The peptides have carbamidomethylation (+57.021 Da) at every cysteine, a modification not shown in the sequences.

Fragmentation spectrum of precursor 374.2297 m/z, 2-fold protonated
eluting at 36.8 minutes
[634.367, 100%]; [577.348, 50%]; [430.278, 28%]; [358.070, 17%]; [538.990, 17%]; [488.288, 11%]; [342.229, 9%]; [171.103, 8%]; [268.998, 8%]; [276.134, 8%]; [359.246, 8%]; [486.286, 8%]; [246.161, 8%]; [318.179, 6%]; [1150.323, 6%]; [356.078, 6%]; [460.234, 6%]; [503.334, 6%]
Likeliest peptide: IGFAIAR - 0.85; alternatively IGFALAR - 0.15
Leucine and isoleucine cannot be told apart here.
Modifications: none; Formula: C35H58N10O8; Monoisotopic mass: 746.4439 Da; Backbone bonds with an ion: 5 of 6; Residues whose order the peaks leave open: A6-R7
Peaks accounted for, assuming the first:
246.16	y2
276.13	internal-GFA
318.18	b3
359.25	y3
430.28	y4
577.35	y5
634.37	y6

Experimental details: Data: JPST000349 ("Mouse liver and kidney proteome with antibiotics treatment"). Sample source (organism): Mus musculus. Protease used: trypsin. The experiment used TripleTOF 5600 as its mass spectrometer.